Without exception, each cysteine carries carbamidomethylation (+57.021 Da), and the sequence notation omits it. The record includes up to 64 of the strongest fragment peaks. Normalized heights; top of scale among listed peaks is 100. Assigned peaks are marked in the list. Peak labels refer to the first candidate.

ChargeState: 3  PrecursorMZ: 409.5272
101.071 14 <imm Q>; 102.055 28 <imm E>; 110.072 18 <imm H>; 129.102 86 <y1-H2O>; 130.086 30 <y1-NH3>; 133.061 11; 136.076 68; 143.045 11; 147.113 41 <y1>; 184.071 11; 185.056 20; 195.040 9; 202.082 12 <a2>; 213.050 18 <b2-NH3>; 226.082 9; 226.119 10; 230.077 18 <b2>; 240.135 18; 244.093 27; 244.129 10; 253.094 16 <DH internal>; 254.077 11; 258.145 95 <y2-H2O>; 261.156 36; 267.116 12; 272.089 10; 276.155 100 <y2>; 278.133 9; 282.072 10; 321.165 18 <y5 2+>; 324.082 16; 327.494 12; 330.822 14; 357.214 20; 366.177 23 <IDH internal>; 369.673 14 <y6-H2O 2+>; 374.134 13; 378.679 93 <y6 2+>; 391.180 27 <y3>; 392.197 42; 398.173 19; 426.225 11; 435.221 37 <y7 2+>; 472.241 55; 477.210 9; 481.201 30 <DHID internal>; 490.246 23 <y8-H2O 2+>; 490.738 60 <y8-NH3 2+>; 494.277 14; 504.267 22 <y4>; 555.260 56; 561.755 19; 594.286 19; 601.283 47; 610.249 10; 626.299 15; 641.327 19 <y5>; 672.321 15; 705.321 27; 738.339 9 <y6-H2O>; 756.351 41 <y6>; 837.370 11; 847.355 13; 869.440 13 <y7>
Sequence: N[+0.9840]NQIDHIDEK
Estimated probability: 50%
Runners-up: NN[+0.9840]QIDHIDEK, probability 45%
Same sequence; the site is what is uncertain.
Measured neutral mass: 1225.560 Da

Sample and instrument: Sampled organism(s): Homo sapiens. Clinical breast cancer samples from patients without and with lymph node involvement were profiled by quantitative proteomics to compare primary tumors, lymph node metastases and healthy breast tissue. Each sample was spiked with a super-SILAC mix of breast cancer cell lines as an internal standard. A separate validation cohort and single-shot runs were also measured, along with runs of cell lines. Enzyme used for proteolysis: trypsin. Fragmentation was carried out by HCD.